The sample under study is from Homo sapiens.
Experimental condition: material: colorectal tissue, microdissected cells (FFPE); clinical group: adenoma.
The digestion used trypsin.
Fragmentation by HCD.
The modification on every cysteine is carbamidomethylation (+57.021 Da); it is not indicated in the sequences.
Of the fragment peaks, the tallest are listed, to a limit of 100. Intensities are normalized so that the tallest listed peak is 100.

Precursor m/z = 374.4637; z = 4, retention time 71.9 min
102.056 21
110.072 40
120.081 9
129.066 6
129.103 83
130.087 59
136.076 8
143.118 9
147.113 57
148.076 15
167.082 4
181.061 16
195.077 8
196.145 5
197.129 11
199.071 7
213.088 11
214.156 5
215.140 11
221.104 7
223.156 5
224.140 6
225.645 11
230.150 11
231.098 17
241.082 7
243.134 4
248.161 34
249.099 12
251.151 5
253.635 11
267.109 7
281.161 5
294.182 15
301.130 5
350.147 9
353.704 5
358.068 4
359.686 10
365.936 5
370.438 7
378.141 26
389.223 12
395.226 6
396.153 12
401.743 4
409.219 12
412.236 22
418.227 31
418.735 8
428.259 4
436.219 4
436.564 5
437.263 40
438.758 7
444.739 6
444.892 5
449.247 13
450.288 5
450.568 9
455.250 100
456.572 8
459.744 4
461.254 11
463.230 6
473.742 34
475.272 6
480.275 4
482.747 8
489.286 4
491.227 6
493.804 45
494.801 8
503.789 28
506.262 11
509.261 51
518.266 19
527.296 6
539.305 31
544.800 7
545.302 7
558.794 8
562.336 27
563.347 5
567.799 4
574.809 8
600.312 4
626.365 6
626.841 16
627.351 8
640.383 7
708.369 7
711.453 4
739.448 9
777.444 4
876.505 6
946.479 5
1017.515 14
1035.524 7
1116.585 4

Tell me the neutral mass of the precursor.
Applying (m/z − 1.00728) × 4 yields 1493.826 Da.

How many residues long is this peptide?
13 amino acid residues.

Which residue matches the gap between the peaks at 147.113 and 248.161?
The residue matching the gap of 101.048 is threonine (T), residue mass 101.048.

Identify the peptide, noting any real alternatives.
IEEHLARVEAVTK [0.99]

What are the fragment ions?
imm(E) 102.06
imm(H) 110.07
y1-H2O 129.10
y1-NH3 130.09
y1 147.11
a2 215.14
y2-H2O 230.15
b2 243.13
y2 248.16
int EEH-H2O 378.14
int EEH 396.15
y7²⁺ 401.74
y8-H2O²⁺ 428.26
y8²⁺ 437.26
y12³⁺ 461.25
b4-H2O 491.23
y9²⁺ 493.80
y10²⁺ 562.34
b10²⁺ 574.81

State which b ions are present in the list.
b2 and b10.